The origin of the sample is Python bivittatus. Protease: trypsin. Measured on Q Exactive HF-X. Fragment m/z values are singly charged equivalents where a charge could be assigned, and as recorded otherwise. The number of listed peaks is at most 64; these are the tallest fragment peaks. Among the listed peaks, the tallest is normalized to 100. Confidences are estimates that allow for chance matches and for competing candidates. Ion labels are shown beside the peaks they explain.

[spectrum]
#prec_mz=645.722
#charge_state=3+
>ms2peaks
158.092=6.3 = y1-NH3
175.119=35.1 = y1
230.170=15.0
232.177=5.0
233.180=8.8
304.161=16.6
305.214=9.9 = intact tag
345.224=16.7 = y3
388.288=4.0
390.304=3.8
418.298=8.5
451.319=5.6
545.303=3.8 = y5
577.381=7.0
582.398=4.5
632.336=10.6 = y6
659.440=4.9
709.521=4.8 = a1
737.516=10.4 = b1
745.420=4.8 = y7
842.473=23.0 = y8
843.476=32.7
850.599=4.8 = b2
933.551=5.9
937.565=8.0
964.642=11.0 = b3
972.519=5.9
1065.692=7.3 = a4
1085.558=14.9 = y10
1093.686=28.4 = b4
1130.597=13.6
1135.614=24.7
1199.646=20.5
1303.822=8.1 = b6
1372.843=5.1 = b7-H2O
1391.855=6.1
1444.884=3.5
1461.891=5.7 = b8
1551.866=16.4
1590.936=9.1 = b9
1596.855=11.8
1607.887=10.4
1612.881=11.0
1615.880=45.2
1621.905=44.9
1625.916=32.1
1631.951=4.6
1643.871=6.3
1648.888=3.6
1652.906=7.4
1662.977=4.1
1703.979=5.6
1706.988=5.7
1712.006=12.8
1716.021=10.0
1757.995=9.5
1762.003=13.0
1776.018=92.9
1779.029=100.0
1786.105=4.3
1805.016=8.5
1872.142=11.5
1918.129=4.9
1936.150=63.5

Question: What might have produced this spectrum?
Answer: [TMTpro]-K[TMTpro]LNEPLSAEAVR (prob. 99%)

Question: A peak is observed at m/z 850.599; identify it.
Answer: For m/z 850.599, the assignment is b2: the first 2 residues (KL), charge 1+.

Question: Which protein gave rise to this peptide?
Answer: N-lysine methyltransferase SMYD2 (SMYD2, A0A9F2R8V8), residues 189 to 200.

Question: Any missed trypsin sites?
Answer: The chain stayed uncut after K1, which makes 1.

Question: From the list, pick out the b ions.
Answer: b1, b2, b3, b4, b6, b8 and b9.